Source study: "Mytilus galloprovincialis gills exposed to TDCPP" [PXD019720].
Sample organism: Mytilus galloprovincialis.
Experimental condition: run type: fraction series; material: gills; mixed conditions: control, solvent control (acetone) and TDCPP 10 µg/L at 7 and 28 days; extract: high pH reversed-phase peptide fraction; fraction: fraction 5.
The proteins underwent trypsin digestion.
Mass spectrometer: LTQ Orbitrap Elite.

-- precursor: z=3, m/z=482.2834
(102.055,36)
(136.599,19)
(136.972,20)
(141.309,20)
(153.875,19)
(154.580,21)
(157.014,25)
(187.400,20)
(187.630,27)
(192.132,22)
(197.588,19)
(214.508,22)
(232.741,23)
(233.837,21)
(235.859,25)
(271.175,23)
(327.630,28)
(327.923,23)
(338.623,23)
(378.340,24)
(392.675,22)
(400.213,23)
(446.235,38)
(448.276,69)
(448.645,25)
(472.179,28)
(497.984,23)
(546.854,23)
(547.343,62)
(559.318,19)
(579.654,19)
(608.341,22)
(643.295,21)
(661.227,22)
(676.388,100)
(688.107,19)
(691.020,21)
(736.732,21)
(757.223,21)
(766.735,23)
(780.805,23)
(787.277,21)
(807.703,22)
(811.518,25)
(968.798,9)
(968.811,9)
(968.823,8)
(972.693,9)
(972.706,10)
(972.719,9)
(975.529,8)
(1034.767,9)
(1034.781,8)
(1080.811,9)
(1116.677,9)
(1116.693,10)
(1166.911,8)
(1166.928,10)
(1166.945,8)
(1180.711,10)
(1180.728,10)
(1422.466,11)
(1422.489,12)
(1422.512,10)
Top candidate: [TMT6plex]-FAVEPLIAAER
Match probability: 99%
Also possible: none
Molecular formula: C64[13C]4H110N15[15N]O18 | Theoretical neutral mass: 1443.8289 Da | Precursor neutral mass: 1443.828 Da
Labelled peaks:
(102.055,36) (imm E)
(136.599,19) (?)
(136.972,20) (?)
(141.309,20) (?)
(153.875,19) (?)
(154.580,21) (?)
(157.014,25) (?)
(187.400,20) (?)
(187.630,27) (?)
(192.132,22) (?)
(197.588,19) (?)
(214.508,22) (?)
(232.741,23) (?)
(233.837,21) (?)
(235.859,25) (?)
(271.175,23) (?)
(327.630,28) (?)
(327.923,23) (?)
(338.623,23) (?)
(378.340,24) (?)
(392.675,22) (?)
(400.213,23) (?)
(446.235,38) (y4+)
(448.276,69) (b2+)
(448.645,25) (?)
(472.179,28) (?)
(497.984,23) (?)
(546.854,23) (?)
(547.343,62) (b3+)
(559.318,19) (y5+)
(579.654,19) (?)
(608.341,22) (?)
(643.295,21) (?)
(661.227,22) (?)
(676.388,100) (b4+)
(688.107,19) (?)
(691.020,21) (?)
(736.732,21) (?)
(757.223,21) (?)
(766.735,23) (?)
(780.805,23) (?)
(787.277,21) (?)
(807.703,22) (?)
(811.518,25) (?)
(968.798,9) (?)
(968.811,9) (?)
(968.823,8) (?)
(972.693,9) (?)
(972.706,10) (?)
(972.719,9) (?)
(975.529,8) (?)
(1034.767,9) (?)
(1034.781,8) (?)
(1080.811,9) (?)
(1116.677,9) (?)
(1116.693,10) (?)
(1166.911,8) (?)
(1166.928,10) (?)
(1166.945,8) (?)
(1180.711,10) (?)
(1180.728,10) (?)
(1422.466,11) (?)
(1422.489,12) (?)
(1422.512,10) (?)